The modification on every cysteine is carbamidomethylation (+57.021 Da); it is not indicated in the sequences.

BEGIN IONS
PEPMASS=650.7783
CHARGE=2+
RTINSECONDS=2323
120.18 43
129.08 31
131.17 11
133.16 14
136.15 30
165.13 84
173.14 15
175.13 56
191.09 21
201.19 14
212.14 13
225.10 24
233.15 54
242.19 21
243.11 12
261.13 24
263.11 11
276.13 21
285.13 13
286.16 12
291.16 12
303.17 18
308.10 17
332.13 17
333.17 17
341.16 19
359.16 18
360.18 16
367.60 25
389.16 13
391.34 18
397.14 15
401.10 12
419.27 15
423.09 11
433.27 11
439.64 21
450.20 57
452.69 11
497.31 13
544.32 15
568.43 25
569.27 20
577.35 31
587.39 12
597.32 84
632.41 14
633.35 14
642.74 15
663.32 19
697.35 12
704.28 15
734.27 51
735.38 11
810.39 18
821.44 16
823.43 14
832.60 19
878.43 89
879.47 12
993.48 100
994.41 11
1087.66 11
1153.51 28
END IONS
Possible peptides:
#1 FCDGSHFFQR, 0.99
Modifications: only the fixed ones
Mass error: -2.6 ppm
Explained intensity: 42%
Bonds covered: 9 of 9
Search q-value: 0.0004
Precursor neutral mass: 1299.542 Da
Residues whose order the peaks leave open: none
Explained peaks: 175.13: y(1), 285.13: y(2)-H2O, 303.17: y(2), 308.10: b(2), 423.09: b(3), 433.27: y(3)-NH3, 450.20: y(3), 497.31: y(8) 2+, 577.35: y(9) 2+, 597.32: y(4), 704.28: b(6), 734.27: y(5), 735.38: y(5) iso1, 821.44: y(6), 878.43: y(7), 879.47: y(7) iso1, 993.48: y(8), 994.41: y(8) iso1, 1153.51: y(9)

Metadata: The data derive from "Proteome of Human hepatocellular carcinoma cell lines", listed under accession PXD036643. Organism: Homo sapiens. Proteomic profiling of nine commonly used hepatocellular carcinoma cell lines, with each cell line's digest fractionated by high-pH reversed-phase chromatography into six fractions and analysed by data-dependent LC-MS/MS. The aim is a proteome overview of the cell lines and a spectral library for DIA quantification. The runs here are the six fractions of one replicate of the HCCLM3 cell line. Digestion was done with trypsin. Recorded with HCD fragmentation (instrument: Q Exactive HF). Fragment tolerance: 0.5 m/z.